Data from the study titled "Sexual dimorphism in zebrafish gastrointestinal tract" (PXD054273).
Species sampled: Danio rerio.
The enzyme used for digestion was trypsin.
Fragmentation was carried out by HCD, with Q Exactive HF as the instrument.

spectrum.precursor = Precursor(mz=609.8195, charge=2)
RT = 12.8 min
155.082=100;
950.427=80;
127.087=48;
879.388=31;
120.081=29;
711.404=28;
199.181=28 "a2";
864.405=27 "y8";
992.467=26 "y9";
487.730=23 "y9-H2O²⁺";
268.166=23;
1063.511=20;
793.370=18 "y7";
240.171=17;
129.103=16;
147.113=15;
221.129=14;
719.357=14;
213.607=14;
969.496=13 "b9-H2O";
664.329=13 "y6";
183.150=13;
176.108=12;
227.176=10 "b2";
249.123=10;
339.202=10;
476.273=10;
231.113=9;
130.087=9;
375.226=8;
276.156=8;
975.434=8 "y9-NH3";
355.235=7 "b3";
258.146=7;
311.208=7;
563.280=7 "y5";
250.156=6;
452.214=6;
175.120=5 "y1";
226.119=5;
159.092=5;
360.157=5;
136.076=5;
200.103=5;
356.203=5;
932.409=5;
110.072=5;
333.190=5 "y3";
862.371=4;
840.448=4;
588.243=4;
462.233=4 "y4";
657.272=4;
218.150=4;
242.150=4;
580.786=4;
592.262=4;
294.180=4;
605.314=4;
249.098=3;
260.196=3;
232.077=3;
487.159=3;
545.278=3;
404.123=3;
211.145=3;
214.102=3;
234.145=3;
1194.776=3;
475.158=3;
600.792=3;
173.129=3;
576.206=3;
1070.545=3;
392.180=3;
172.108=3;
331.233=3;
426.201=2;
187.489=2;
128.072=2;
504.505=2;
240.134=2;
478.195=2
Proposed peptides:
- LIQAETTETGR (very high, 99%)
Modifications: none | Theoretical neutral mass: 1217.6252 Da | Error: -0.6 ppm | Cleavages seen: 8 of 10 | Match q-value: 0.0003 | Organism: Danio rerio | Order taken from the database: T9-G10